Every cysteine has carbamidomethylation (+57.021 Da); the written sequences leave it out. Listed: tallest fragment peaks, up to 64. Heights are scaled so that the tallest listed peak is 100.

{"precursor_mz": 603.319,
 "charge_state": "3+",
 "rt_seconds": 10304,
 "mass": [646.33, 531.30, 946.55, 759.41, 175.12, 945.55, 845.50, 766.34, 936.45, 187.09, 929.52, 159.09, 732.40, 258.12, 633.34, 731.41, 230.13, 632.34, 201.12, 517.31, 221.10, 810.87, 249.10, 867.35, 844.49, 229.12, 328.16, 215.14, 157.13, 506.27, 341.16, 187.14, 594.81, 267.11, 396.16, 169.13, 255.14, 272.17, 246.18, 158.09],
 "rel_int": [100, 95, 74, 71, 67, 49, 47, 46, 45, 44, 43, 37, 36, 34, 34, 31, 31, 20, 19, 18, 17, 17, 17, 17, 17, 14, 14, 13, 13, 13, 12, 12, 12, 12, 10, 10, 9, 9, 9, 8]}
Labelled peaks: {"y1 +R": 175.12, "y4 +GWL": 531.30, "y5 +D": 646.33, "y6 +I": 759.41, "y8 +GL": 929.52, "b7": 766.34, "b9 +LG": 936.45, "y1-NH3": 158.09, "SL internal": 201.12, "ID internal": 229.12, "W immonium": 159.09}
Proposed sequence: ASLHNDQLGLIDGWLR, strong
Mods: none
Bonds covered: 7 of 15
From protein: Carbonic anhydrase (PA4676, Q9HVB9)
Neutral mass: 1806.935 Da

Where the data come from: The sample originates from Pseudomonas aeruginosa PAO1. Sample details: material: cells; medium: M9 minimal medium; time: 16 h (mid-log phase). Proteins were proteolysed with trypsin. Data acquired on Q Exactive.